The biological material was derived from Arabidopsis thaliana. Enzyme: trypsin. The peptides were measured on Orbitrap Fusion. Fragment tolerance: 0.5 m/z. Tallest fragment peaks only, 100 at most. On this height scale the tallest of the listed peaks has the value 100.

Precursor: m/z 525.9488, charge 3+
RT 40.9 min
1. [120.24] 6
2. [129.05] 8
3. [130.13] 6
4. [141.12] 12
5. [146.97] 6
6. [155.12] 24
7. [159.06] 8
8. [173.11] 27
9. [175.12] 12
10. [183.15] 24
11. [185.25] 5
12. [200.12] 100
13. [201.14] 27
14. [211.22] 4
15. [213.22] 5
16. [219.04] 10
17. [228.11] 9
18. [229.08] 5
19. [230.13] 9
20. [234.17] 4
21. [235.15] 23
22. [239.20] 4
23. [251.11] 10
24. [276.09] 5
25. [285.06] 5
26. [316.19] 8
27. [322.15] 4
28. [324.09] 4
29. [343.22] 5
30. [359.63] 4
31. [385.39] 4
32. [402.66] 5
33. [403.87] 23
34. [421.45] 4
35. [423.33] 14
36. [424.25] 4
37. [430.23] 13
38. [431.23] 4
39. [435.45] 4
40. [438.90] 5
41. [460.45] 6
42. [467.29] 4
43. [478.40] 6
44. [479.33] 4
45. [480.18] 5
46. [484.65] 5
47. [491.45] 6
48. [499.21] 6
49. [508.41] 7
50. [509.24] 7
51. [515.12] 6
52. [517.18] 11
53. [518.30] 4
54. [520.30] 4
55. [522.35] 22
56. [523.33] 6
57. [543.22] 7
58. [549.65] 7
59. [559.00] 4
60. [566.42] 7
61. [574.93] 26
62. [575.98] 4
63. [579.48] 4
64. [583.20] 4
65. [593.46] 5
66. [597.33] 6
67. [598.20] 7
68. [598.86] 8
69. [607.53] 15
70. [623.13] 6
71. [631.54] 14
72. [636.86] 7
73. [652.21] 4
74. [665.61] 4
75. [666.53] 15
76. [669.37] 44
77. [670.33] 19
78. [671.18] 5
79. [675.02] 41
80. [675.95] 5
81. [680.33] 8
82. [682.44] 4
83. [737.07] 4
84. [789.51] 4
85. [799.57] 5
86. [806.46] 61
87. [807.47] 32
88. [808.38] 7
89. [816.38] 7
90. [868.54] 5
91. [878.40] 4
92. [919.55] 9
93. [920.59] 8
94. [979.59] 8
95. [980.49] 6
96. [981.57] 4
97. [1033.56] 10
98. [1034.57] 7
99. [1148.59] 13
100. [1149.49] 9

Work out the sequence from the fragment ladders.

From precursor m/z 525.9488 and charge 3+, the neutral mass comes to 1574.825 Da.

y series read C-terminus first; origin at water plus a proton (19.018):
y1 175.12: +156.10 = R
y2 322.15: +147.03 = F
y3 423.33: +101.18 = T
y4 522.35: +99.02 = V
y5 669.37: +147.02 = F
y6 806.46: +137.09 = H
y7 919.55: +113.09 = L/I
y8 1033.56: +114.01 = N
y9 1148.59: +115.03 = D
Subtract the last y ion from the whole peptide (MH+): 427.24 = a stretch that the mass alone does not identify

b series (read from the N-terminus; start 1.007, a proton):
b2 228.11: +227.10 = a gap consistent with A + R, or K/Q + V, or L/I + N
b? 543.22: +315.11 = a gap consistent with E + W

Across the two ladders, b 228.11 to the complement of y 1148.59: 200.14 = a gap consistent with A + E, or L/I + S, or T + V

Partial sequence: [gap 227.10][gap 200.14]DNLHFVTFR. L = Leu or Ile.

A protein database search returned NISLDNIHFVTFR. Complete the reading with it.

- NI: calculated 227.127, observed 227.10
- SL: calculated 200.116, observed 200.14
Peptide mass: 1574.821 Da (calculated).

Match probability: 0.99
Explained peaks: y1 +R (175.12), y2 +F (322.15), y3 +T (423.33), y4 +V (522.35), y5 +F (669.37), y6 +H (806.46), y6(2+) (403.87), y7 +I (919.55), y7(2+) (460.45), y8 +N (1033.56), y8(2+) (517.18), y9 +D (1148.59), y9(2+) (574.93), y10(2+) +L (631.54), y11(2+) +S (675.02), b2 +NI (228.11), b5 +SLD (543.22), a2 (200.12), y3+i (424.25), y4+i (523.33), y5+i (670.33), y6+i (807.47), y8+i (1034.57), y9+i (1149.49)